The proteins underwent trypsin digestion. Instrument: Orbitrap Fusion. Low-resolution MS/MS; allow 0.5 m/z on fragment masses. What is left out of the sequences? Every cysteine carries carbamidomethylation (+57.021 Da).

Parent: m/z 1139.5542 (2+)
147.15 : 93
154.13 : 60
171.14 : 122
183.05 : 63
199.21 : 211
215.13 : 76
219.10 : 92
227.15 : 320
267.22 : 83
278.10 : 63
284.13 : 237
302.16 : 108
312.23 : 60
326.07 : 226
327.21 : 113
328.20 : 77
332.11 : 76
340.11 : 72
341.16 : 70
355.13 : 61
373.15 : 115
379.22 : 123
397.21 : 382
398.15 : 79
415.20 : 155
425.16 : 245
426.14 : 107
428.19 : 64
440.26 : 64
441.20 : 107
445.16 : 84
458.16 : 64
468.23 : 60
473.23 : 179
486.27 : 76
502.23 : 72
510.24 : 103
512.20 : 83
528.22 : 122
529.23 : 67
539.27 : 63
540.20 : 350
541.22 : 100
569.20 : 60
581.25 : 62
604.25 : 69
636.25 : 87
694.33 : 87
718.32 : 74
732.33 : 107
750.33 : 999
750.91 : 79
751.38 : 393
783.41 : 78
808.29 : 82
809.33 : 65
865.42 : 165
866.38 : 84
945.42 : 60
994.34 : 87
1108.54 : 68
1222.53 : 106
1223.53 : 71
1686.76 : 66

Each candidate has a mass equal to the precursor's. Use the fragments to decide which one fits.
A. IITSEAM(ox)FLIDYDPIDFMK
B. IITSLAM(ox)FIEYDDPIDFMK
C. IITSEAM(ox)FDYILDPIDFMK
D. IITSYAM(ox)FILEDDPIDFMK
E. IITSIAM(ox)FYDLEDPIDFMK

Option E.

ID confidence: very strong, 99%
Identified fragments:
* 147.15 = y1 +K
* 278.10 = y2 +M
* 425.16 = y3 +F
* 540.20 = y4 +D
* 750.33 = y6 +PI
* 865.42 = y7 +D
* 994.34 = y8 +E
* 1222.53 = y10 +DL
* 227.15 = b2 +II
* 328.20 = b3 +T
* 415.20 = b4 +S
* 528.22 = b5 +I
* 636.25 = y5-17
* 732.33 = y6-18
* 397.21 = b4-18
* 510.24 = b5-18
* 581.25 = b6-18
* 199.21 = a2
* 718.32 = a7
* 541.22 = y4+i
* 866.38 = y7+i
* 1223.53 = y10+i